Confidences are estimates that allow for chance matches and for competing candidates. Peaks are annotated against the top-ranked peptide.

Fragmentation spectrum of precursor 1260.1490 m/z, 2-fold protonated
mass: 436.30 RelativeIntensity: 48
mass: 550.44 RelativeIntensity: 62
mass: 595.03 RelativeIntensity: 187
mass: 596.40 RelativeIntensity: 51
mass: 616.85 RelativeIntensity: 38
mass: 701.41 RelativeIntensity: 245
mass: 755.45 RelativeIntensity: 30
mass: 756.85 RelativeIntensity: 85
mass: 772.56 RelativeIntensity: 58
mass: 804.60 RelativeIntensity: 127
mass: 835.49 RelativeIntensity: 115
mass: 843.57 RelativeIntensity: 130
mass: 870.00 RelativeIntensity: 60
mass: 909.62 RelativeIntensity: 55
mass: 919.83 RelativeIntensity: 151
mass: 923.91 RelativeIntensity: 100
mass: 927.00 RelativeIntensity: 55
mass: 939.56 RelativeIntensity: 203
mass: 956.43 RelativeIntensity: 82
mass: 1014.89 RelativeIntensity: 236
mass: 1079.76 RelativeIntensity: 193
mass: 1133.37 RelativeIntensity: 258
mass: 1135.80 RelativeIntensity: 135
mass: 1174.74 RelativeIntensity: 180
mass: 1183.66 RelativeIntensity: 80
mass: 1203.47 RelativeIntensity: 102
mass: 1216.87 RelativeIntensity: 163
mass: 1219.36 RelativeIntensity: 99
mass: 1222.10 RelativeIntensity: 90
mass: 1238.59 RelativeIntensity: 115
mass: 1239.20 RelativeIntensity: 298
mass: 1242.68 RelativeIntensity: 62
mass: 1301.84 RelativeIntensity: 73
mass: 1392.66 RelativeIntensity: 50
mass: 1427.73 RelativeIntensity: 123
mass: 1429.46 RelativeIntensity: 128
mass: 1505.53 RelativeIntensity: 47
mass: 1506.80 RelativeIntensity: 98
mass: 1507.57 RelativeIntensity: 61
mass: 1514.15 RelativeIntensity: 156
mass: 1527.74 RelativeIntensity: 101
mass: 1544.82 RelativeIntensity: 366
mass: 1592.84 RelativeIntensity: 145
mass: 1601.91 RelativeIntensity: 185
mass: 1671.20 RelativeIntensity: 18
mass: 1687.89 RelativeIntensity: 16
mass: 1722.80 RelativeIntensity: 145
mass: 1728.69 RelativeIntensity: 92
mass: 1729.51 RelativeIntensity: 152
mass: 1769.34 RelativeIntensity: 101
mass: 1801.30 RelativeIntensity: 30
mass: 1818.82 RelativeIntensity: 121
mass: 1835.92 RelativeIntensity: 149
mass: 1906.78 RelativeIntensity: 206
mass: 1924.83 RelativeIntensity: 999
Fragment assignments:
ion	m/z
y5	701.41
y13	1601.91
y16 +PIL	1924.83
b13	1392.66
b15 +LS	1592.84
b17 +LL	1818.82
y7-H2O	909.62
y10-H2O	1238.59
b16-H2O	1687.89
Possible sequences:
  (+26)-QGLNGVPILSEEELSLLDEFYK: low, 40%

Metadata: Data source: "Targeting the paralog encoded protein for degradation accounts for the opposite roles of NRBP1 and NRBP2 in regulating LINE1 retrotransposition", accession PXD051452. Material from Homo sapiens was analysed. The study asks how the paralogous pseudokinases NRBP1 and NRBP2 regulate LINE1 retrotransposition. Endogenous NRBP1/2 was immunoprecipitated from MCF-7 cells with an antibody recognising both proteins and compared with a normal rabbit IgG control, in three replicates, to define the interactome. Recorded for this sample: strain: MCF-7; material: cells; extract: immunoprecipitate, in-gel trypsin digest. Proteins were subjected to digestion with trypsin. Fragment m/z values are accurate only to about 0.5.